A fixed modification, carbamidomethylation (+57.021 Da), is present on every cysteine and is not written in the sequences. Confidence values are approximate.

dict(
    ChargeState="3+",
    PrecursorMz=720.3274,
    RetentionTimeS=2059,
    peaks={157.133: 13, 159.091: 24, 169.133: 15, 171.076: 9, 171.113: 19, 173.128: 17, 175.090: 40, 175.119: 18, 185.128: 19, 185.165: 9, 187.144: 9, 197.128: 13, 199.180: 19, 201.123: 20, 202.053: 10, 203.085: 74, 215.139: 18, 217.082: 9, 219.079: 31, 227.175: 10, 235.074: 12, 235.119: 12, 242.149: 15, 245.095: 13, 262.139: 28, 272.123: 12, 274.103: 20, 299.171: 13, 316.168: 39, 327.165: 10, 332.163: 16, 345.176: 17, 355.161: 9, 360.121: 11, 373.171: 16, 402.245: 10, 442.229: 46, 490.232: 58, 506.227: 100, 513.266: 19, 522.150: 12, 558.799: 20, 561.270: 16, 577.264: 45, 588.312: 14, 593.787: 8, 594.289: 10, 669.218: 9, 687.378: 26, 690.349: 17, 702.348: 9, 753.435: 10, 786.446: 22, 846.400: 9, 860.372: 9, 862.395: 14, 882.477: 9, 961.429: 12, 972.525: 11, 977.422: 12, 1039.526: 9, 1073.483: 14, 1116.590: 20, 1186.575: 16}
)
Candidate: AMIITDGVFSM[Oxidation]DGDIAPM[Oxidation]DK
Probability: 90%
Modified residues: oxidation on M11 and oxidation on M18 | Elemental formula: C91H147N21O33S3 | Calculated mass: 2157.9632 Da | Matched intensity: 42% | Cleavages seen: 9 of 19 | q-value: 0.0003 | Protein: 8-amino-7-oxononanoate synthase (COPRO5265_1289, B5Y9Z4) | Taxon: Coprothermobacter proteolyticus | Residues the ladder does not order: A1-M2, I4-G7, V8-M11, G13-D14, P17-M18, D19-K20
Labelled peaks: 175.090 is a2 | 203.085 is b2 | 262.139 is y2 | 272.123 is internal-DGV | 274.103 is internal-TDG | 316.168 is b3 | 345.176 is y3-CH4SO | 360.121 is internal-PM[Oxidation]D | 373.171 is internal-TDGV | 442.229 is y4-CH4SO | 506.227 is y4 | 513.266 is y5-CH4SO | 577.264 is y5 | 690.349 is y6 | 702.348 is b7 | 862.395 is y8 | 977.422 is y9
Looks chimeric with: RDESVESGVNLWVVADNIR [z=3] - 175.119 is y1 | 402.245 is y3 | 588.312 is y5 | 687.378 is y6 | 786.446 is y7 | 860.372 is b8 | 972.525 is y8 | 1073.483 is b10 | 1186.575 is b11

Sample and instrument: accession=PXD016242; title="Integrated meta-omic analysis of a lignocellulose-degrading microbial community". Sample details: organism: SEM1b microbial consortium (Ruminiclostridium thermocellum, Coprothermobacter proteolyticus, Methanothermobacter thermautotrophicus and others); material: cells from culture; medium: spruce cellulose medium; time: 18 h. The peptides result from digestion with trypsin. Instrument: Q Exactive; fragmentation: HCD.